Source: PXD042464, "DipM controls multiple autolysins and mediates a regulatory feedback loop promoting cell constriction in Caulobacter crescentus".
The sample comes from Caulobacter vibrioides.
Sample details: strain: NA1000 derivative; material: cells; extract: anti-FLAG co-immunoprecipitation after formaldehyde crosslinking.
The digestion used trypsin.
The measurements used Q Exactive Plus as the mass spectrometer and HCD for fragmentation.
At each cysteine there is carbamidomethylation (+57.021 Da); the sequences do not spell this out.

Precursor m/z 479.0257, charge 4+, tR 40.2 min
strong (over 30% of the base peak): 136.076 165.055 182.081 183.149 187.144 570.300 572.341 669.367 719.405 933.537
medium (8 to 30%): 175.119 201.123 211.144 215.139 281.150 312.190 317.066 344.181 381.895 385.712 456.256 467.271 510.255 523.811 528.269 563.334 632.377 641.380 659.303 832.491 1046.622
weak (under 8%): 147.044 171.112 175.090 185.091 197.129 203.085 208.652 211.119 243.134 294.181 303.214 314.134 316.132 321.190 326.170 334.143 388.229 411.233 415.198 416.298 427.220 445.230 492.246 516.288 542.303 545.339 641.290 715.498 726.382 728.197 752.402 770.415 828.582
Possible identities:
1) ARLN(+0.98)GGVTPLTLSSELKR (0.98)
Matched intensity: 40% | Cleavages seen: 13 of 17 | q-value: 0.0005 | Species: Caulobacter vibrioides | Measured neutral mass: 1912.074 Da
Interpreted peaks:
- 175.119: y1
- 208.652: y3 2+
- 211.119: b2-NH3
- 294.181: internal-TPL-H2O
- 303.214: y2
- 312.190: internal-TPL
- 381.895: y10 3+
- 385.712: b8 2+
- 416.298: y3
- 456.256: b4
- 467.271: y8 2+
- 523.811: y9 2+
- 542.303: a6
- 545.339: y4
- 563.334: y10-H2O 2+
- 570.300: b6
- 572.341: y10 2+
- 632.377: y5
- 669.367: b7
- 719.405: y6
- 752.402: b8-H2O
- 770.415: b8
- 832.491: y7
- 933.537: y8
- 1046.622: y9